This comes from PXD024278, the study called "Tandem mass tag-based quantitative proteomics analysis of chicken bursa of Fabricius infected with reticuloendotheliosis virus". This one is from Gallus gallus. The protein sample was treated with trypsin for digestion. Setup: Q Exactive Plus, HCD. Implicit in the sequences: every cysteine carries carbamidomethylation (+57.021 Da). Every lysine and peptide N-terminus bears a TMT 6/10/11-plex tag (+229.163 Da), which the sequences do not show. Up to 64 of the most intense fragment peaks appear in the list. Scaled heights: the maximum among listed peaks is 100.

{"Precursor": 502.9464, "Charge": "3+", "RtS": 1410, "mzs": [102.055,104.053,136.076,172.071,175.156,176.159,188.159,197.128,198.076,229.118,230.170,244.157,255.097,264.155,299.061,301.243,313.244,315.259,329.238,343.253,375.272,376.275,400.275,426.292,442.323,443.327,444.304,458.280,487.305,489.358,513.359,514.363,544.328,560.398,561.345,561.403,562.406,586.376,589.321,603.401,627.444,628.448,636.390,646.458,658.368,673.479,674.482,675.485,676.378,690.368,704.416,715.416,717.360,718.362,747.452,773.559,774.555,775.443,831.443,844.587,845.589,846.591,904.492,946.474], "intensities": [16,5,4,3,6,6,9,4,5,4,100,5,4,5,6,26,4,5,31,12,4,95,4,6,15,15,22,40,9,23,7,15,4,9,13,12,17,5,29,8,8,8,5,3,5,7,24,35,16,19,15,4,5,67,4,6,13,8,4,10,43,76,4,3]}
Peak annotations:
102.055,imm. E
104.053,imm. M
230.170,tag ion
244.157,y2-NH3++
315.259,a1+
343.253,b1+
376.275,y1+
458.280,b2+
487.305,y2-NH3+
544.328,y3-NH3+
589.321,b3+
658.368,y4-H2O+
676.378,y4+
690.368,a4+
718.362,b4+
831.443,b5+
946.474,b6+
Best hit: LDMEIDGQK
Chance of being right: 0.99
Also possible: n/a
Molecular formula: C59[13C]8H113N13[15N]2O21S; Theoretical neutral mass: 1505.8165 Da; Precursor mass error: +0.6 ppm; Share of listed intensity explained: 43%; Order taken from the database: G7-Q8